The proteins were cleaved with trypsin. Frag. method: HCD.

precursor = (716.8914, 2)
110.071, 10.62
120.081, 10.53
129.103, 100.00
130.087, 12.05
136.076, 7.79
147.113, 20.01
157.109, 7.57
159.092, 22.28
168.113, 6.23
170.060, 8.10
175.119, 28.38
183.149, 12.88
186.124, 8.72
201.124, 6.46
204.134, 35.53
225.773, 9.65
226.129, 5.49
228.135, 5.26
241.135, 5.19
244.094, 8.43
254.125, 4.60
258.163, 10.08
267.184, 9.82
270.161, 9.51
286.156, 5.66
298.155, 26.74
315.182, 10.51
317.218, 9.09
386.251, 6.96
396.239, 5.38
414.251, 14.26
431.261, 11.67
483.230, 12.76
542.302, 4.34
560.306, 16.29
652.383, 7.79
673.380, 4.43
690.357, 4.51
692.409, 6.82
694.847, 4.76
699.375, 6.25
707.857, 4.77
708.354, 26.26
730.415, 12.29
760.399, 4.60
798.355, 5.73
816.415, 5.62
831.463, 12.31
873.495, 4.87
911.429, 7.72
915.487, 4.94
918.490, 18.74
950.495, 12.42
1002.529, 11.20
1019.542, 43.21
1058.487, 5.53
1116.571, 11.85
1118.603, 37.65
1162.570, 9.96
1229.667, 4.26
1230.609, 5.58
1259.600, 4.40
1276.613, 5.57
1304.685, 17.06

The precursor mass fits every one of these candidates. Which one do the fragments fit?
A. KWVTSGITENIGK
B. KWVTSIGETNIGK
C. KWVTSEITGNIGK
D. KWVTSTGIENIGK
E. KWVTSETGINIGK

KWVTSTGIENIGK, candidate D.

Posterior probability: 99%
Peak identities:
* 147.113 = y1 +K
* 204.134 = y2 +G
* 317.218 = y3 +I
* 431.261 = y4 +N
* 560.306 = y5 +E
* 730.415 = y7 +GI
* 831.463 = y8 +T
* 918.490 = y9 +S
* 1019.542 = y10 +T
* 1118.603 = y11 +V
* 1304.685 = y12 +W
* 315.182 = b2 +KW
* 414.251 = b3 +V
* 760.399 = b7
* 873.495 = b8 +I
* 1002.529 = b9 +E
* 1116.571 = b10 +N
* 1229.667 = b11 +I
* 129.103 = y1-18
* 130.087 = y1-17
* 186.124 = y2-18
* 542.302 = y5-18
* 298.155 = b2-17
* 396.239 = b3-18
* 386.251 = a3
* 201.124 = internal VT
* 228.135 = internal NI
* 244.094 = internal EN
* 258.163 = internal WV-28
* 286.156 = internal WV
* 159.092 = Imm-W